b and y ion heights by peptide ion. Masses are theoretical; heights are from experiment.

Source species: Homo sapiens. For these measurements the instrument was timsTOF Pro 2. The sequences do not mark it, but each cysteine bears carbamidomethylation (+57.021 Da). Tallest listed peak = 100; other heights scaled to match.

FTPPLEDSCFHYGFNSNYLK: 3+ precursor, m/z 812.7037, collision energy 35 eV
621.799: 100 = y(10)^2
624.335: 86 = y(5)
738.378: 76 = y(6)
887.415: 61 = b(8)
940.899: 88 = y(15)^2
942.468: 10 = y(8)
997.441: 29 = y(16)^2
1045.967: 29 = y(17)^2
1047.445: 84 = b(9)
1094.494: 49 = y(18)^2
1105.531: 28 = y(9)
1145.018: 42 = y(19)^2

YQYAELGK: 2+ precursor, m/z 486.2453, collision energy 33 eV
204.134: 98 = y(2)
292.129: 56 = b(2)
317.218: 59 = y(3)
446.261: 60 = y(4)
517.298: 18 = y(5)
680.361: 100 = y(6)
808.420: 45 = y(7)

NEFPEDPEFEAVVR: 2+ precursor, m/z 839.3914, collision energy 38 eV
391.161: 100 = b(3)
444.293: 57 = y(4)
573.336: 61 = y(5)
720.404: 52 = y(6)
732.284: 72 = b(6)
946.499: 46 = y(8)
1061.526: 47 = y(9)
1105.447: 94 = b(9)
1190.569: 13 = y(10)
1287.622: 37 = y(11)
1434.690: 43 = y(12)

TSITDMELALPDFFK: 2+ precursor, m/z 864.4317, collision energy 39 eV
403.219: 67 = b(4)
441.250: 7 = y(3)
518.246: 46 = b(5)
556.277: 6 = y(4)
649.286: 86 = b(6)
653.329: 95 = y(5)
766.413: 54 = y(6)
778.329: 28 = b(7)
837.451: 100 = y(7)
891.413: 17 = b(8)
950.535: 41 = y(8)
962.450: 19 = b(9)
1075.534: 7 = b(10)
1079.577: 24 = y(9)
1210.618: 13 = y(10)
1325.645: 34 = y(11)
1426.692: 32 = y(12)